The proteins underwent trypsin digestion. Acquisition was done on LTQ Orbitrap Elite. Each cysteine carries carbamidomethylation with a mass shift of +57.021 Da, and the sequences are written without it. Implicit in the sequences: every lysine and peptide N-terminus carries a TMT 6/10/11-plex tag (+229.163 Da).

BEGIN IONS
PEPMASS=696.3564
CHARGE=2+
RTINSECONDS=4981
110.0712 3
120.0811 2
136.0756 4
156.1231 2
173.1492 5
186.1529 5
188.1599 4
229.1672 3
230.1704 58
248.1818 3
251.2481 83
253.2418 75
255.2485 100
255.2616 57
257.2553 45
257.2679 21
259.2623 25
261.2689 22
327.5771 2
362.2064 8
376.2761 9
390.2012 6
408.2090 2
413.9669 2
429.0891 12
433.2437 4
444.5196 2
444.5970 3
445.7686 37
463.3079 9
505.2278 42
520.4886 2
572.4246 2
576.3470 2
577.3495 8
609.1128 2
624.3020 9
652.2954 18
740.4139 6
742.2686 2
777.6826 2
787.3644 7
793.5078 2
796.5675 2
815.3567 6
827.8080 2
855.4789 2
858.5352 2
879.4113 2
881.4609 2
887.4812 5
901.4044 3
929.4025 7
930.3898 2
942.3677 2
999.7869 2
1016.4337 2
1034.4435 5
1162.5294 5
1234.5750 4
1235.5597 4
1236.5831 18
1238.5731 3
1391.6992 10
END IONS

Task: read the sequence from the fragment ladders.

The precursor ion (m/z 696.3564, charge 2+) has a neutral mass of 1390.698 Da.

y series (read from the C-terminus; start 19.018, water plus a proton):
y1 376.2761: +357.2583 = K(+229.16)
y2 463.3079: +87.0318 = S
y3 577.3495: +114.0416 = N
y4 740.4139: +163.0644 = Y
y5 887.4812: +147.0673 = F
MH+ exceeds the last y ion by 504.22, corresponding to a gap (could be C(+57.02) + D, after taking off the terminal +229.16, in either order)

b ions, from the N-terminus, starting at a proton (1.007):
b1 390.2012: +389.1939 = C(+57.02) with the terminal +229.16
b2 505.2278: +115.0266 = D
b3 652.2954: +147.0676 = F
b4 815.3567: +163.0613 = Y
b5 929.4025: +114.0458 = N
b6 1016.4337: +87.0312 = S
Taking water and the last b ion from MH+ leaves 357.26 = K(+229.16)

The matching peptide is CDFYNSK; 1390.696 Da is its calculated mass.

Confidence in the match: 0.99
Fragment assignments: 230.1704 -> whole tag | 505.2278 -> b2 | 652.2954 -> b3 | 1391.6992 -> precursor | 463.3079 -> y2 | 376.2761 -> y1 | 624.3020 -> a3 | 362.2064 -> a1 | 577.3495 -> y3 | 929.4025 -> b5 | 787.3644 -> a4 | 740.4139 -> y4 | 390.2012 -> b1 | 815.3567 -> b4 | 887.4812 -> y5 | 136.0756 -> imm Y | 901.4044 -> a5 | 1016.4337 -> b6 | 120.0811 -> imm F